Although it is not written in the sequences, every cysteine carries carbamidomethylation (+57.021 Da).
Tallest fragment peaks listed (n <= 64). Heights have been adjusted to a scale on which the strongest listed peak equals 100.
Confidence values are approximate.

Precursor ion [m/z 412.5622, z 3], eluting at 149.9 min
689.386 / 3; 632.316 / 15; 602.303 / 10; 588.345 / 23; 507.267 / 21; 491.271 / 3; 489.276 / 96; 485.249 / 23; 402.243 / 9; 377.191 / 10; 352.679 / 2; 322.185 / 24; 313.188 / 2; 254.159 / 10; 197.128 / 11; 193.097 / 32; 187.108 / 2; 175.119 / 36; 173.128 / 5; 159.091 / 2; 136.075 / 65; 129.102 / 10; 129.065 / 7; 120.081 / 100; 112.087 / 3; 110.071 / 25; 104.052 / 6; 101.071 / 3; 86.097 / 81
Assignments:
175.119,y(1) +R
402.243,y(3) +NL
489.276,y(4) +S
588.345,y(5) +V
689.386,y(6) +T
129.065,b(2) +AG
101.071,a(2)
187.108,internal-VS
86.097,immonium L/I
112.087,immonium R-NH3
120.081,immonium F
Peptide call: AGLTGFTVSNLR, high
Modifications: none
Cleavages seen: 6 of 11
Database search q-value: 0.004
From protein: Phosphoribosylformylglycinamidine synthase (purL, Q88P16)
Location: 328-339
Organism: Pseudomonas putida
Order taken from the database: A1-G2, L3-F6, N10-L11
Further peaks fit a co-eluting peptide: GYRPQFYFR (3+), giving y(2) 322.185, b(3) 377.191, y(3) 485.249, b(5) 602.303, y(4) 632.316

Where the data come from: Taxonomy: Pseudomonas putida KT2440. Digestion of the proteins employed trypsin. The peptides were measured on LTQ Orbitrap XL.